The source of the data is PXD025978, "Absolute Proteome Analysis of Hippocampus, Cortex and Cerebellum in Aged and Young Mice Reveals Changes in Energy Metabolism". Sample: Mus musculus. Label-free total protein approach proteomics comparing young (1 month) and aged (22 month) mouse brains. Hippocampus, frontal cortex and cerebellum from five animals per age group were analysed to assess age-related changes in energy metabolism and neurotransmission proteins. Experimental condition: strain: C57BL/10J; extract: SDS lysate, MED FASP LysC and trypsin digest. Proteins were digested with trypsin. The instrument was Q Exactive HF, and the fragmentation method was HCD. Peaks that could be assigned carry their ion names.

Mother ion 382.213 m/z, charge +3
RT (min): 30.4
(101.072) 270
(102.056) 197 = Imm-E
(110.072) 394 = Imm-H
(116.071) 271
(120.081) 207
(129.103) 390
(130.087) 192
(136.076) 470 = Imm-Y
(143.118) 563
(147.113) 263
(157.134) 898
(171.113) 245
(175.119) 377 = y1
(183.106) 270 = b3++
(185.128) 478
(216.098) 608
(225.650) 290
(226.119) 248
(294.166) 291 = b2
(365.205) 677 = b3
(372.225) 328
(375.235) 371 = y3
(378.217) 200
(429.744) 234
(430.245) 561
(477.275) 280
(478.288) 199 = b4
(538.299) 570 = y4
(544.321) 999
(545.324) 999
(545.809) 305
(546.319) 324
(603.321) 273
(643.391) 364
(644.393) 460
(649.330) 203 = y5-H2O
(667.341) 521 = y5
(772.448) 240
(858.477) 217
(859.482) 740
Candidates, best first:
- RHALEYSLR, near certain, 99%
Chemical formula: C50H81N17O14
Protein's organism: Mus musculus
Measured neutral mass: 1143.617 Da
Residues the ladder does not order: R1-H2, S7-L8